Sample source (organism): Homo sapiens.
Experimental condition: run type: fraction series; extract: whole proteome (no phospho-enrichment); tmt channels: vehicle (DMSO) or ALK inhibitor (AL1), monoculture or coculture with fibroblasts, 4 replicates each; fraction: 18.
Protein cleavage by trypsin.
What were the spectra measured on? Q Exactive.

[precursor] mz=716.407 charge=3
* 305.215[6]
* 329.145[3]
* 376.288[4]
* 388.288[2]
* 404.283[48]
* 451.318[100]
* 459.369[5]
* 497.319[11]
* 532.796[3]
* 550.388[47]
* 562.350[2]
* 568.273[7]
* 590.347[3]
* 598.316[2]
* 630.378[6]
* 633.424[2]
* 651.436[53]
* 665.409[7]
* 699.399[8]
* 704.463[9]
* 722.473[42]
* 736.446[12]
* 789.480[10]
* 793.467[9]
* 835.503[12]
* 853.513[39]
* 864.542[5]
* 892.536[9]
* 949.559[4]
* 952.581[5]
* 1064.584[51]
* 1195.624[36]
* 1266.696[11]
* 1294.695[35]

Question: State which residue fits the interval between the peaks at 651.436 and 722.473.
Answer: The residue matching the gap of 71.037 is alanine (A), residue mass 71.037.

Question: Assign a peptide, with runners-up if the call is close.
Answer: LNRLPAAGVGDMVMATVK(+304.21) (very strong, 99%)

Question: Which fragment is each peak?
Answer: 451.32 (y1), 550.39 (y2), 651.44 (y3), 722.47 (y4), 853.51 (y5), 952.58 (y6), 497.32 (b4), 665.41 (b6), 736.45 (b7), 793.47 (b8), 892.54 (b9), 949.56 (b10), 1064.58 (b11), 532.80 (b11^2), 1195.62 (b12), 598.32 (b12^2), 1294.70 (b13), 633.42 (y3-H2O), 704.46 (y4-H2O), 835.50 (y5-H2O), 864.54 (a9), 1266.70 (a13), 329.15 (internal GVGD), 305.22 (intact tag)

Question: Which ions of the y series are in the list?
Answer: y1, y2, y3, y4, y5 and y6.

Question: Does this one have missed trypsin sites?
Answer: Uncut after R3; total 1.